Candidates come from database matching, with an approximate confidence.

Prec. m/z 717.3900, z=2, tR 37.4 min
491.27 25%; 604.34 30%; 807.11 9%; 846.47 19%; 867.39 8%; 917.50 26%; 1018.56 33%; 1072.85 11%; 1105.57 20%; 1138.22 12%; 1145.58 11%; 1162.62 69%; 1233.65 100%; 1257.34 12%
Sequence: SIAGSTAEILC[+71.0371]GLK - favoured, 70% / something unlisted - outside chance, 30%
Fragment matches: y4 (491.27), y5 (604.34), y7 (846.47), y8 (917.50), y9 (1018.56), y10 (1105.57), y11-NH3 (1145.58), y11 (1162.62), y12 (1233.65)

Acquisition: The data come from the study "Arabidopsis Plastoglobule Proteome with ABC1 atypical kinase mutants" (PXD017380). Organism of origin: Arabidopsis thaliana. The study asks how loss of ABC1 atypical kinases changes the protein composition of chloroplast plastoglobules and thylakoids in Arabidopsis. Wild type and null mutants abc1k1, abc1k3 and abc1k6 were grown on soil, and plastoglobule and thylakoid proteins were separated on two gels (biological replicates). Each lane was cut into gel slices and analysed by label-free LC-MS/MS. Recorded for this sample: strain: Col-0; time: 2.5 weeks growth; medium: soil, 16 hour photoperiod. The proteins were cleaved with trypsin. The spectra were recorded on Q Exactive.